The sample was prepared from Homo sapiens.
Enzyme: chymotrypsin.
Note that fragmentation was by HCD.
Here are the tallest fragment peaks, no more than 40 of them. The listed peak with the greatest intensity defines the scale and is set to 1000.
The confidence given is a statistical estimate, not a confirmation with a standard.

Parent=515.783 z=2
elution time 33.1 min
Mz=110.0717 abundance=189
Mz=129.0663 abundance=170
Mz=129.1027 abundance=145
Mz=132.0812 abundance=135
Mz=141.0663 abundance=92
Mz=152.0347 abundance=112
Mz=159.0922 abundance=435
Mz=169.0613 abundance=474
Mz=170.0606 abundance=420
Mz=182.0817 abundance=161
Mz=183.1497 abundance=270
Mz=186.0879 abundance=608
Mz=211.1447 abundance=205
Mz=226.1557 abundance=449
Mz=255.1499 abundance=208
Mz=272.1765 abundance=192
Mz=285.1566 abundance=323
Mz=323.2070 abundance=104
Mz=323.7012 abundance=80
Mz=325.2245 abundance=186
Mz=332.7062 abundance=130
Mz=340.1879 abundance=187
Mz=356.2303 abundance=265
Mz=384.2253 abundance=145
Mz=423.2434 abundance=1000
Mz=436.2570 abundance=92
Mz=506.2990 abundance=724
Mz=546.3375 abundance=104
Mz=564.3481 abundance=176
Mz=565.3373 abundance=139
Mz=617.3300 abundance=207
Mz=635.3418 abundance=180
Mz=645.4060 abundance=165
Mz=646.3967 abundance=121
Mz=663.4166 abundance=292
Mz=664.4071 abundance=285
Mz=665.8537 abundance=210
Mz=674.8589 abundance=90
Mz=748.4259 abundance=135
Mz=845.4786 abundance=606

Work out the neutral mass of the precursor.
1029.551 Da [(m/z − 1.00728) × 2].

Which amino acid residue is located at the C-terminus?
Y, that is, tyrosine.

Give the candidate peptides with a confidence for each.
GQPLEPKVY (almost certain, 99%)

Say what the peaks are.
y1 +Y at 182.08; y4 +PKV at 506.30; y5 +E at 635.34; y6 +L at 748.43; y7 +P at 845.48; y7²⁺ at 423.24; b2 +GQ at 186.09; y5-H2O at 617.33; b2-NH3 at 169.06; internal PL-CO at 183.15; internal PL at 211.14; internal PK at 226.16; internal PKV at 325.22; internal PLE at 340.19; internal PLEPK at 565.34; internal PLEPKV at 664.41

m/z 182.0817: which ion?
The identity of the m/z 182.0817 peak is y1: the last residue (Y), charge 1+.

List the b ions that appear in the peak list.
b2.

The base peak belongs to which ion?
m/z 423.2434, ion y7²⁺, the last 7 residues (PLEPKVY), charge 2+.